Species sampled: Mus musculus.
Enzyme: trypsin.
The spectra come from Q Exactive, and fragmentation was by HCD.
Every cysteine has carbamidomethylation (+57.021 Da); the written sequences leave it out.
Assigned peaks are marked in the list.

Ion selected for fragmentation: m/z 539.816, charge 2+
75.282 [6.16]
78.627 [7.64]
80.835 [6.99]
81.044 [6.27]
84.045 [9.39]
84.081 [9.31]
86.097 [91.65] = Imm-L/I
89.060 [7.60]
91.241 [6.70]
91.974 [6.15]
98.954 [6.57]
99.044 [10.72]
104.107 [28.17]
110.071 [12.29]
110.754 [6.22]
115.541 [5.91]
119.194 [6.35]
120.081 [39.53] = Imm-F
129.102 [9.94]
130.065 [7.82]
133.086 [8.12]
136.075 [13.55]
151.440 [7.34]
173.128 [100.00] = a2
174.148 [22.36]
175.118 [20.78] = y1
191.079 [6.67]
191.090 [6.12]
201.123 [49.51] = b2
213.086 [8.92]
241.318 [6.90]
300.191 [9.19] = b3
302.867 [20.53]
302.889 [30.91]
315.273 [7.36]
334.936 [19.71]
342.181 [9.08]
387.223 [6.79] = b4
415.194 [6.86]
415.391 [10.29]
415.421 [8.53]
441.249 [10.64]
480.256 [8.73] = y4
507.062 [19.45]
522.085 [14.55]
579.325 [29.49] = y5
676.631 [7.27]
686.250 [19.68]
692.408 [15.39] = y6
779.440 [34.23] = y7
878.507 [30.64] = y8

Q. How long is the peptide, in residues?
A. A total of 10 residues.

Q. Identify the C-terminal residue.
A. Arginine (R)

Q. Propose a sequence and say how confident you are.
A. SIVSIVFGTR
How sure: very strong

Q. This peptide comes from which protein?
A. Transcription elongation factor, mitochondrial (Tefm, Q5SSK3), residues 171 to 180.